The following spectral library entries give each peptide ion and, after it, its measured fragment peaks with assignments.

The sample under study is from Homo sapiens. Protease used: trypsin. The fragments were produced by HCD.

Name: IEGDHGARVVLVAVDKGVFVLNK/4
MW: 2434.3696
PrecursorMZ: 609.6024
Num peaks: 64
102.056 87 Imm-E
110.072 118 Imm-H
119.050 46
120.081 327 Imm-F
129.103 530 y1-H2O
130.087 139 y1-NH3
136.076 209
147.113 310 y1
159.113 151
171.150 999
187.108 225
199.145 419
201.124 55
204.135 151
215.140 252 a2
221.129 101
226.119 131
233.166 55
243.135 134 b2
244.130 99 y2-NH3
261.157 153 y2
268.167 113
286.177 72
300.193 51
319.162 60
374.241 65 y3
383.231 78
432.243 46
452.786 49 y8(2+)
482.299 82
502.788 53
517.774 95 b10(2+)
526.584 67
538.306 54
574.318 76 b11(2+)
577.078 46
602.829 58
620.378 87 y5
623.850 85 b12(2+)
647.839 70
659.369 110 b13(2+)
664.833 53
665.332 77
674.407 53 y19(3+)
721.372 50
721.873 117
731.757 215 y21(3+)
747.904 73
748.395 271
766.922 56
771.350 58
774.771 197 y22(3+)
776.470 166 y7
789.368 62
789.874 67
805.421 55
805.917 124
814.427 171
814.924 323
958.487 55
959.499 64
1019.594 48 y9
1030.463 97
1129.536 53
Reliability: 99%